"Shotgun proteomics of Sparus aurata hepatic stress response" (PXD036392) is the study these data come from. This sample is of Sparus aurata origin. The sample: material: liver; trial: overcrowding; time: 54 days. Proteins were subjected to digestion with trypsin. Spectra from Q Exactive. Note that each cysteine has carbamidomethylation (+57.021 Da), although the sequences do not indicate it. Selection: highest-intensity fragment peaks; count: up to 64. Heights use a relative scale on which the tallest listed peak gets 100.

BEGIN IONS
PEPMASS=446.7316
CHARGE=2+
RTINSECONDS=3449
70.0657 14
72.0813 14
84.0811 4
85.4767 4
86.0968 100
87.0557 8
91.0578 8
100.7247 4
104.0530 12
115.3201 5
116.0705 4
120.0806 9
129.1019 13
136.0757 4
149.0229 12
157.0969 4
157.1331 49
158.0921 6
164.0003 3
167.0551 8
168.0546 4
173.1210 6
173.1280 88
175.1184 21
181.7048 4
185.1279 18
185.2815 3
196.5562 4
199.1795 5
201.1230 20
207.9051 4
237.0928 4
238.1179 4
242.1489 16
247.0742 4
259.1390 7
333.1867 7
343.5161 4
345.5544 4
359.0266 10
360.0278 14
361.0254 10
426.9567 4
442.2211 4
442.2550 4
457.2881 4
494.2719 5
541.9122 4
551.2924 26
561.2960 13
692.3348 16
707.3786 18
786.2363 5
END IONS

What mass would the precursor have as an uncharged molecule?
Result 891.449 Da; calc: (m/z − 1.00728) × 2.

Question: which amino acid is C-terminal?
Arginine, i.e. R.

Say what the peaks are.
  175.12 y1 +R
  333.19 y3 +GT
  561.30 y5 +DI
  692.33 y6 +M
  201.12 b2 +SL
  158.09 y1-NH3
  259.14 y2-NH3
  173.13 a2
  247.07 int MD
  86.10 imm(L/I)
  104.05 imm(M)

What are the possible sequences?
- SLMDIGTR: 0.90
Probably co-isolated: AIGVGFATR, charge 2, m/z 446.26; its peaks: b2 185.13, b3 242.15, y4 494.27, y5 551.29, y7 707.38